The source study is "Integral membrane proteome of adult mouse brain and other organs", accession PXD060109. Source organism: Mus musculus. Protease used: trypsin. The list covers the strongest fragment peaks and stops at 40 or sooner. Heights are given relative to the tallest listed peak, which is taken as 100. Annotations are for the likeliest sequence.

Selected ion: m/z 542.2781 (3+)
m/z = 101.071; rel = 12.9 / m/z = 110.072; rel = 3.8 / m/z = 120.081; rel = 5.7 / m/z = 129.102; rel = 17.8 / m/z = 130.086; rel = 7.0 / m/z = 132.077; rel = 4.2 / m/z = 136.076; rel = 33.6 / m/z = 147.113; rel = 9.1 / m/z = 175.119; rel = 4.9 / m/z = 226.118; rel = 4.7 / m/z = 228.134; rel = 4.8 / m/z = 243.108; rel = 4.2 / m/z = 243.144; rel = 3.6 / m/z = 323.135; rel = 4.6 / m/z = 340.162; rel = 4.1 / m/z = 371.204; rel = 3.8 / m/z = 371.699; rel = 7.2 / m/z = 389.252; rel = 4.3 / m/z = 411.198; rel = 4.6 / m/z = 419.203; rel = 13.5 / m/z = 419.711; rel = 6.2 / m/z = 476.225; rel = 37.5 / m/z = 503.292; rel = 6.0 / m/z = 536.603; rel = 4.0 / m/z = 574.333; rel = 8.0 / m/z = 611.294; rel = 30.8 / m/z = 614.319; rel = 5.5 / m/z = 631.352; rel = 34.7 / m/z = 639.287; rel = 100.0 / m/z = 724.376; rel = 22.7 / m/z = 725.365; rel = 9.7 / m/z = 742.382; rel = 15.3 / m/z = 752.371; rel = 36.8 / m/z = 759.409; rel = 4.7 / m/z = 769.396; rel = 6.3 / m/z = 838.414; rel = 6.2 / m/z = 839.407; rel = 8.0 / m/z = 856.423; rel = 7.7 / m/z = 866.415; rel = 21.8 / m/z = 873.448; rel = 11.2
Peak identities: 639.29 b5, 476.23 b4, 752.37 b6, 631.35 y6, 136.08 Y immonium, 611.29 a5, 724.38 a6, 866.42 b7, 129.10 y1-H2O, 742.38 y7-NH3, 419.20 b3, 101.07 Q immonium, 873.45 y8, 147.11 y1, 574.33 y5, 856.42 y8-NH3, 371.70 y7-NH3 2+, 130.09 y1-NH3, 838.41 a7, 503.29 y4, 120.08 F immonium, 614.32 y6-NH3, 228.13 internal LN, 759.41 y7, 389.25 y3, 243.11 internal NQ, 536.60 precursor-NH3 3+, 243.14 internal NK
Sequences that fit:
#1 RFDGYLNQGANNKK, confident, 99%
Modifications: none
Monoisotopic mass: 1623.8118 Da
Error: +0.4 ppm
Explained intensity: 88%
Bonds covered: 10 of 13
From protein: Long-chain fatty acid transport protein 4 (Slc27a4, Q91VE0)
Protein's organism: Mus musculus
Precursor neutral mass: 1623.812 Da
Order not shown by the fragments: R1-D3, N12-K13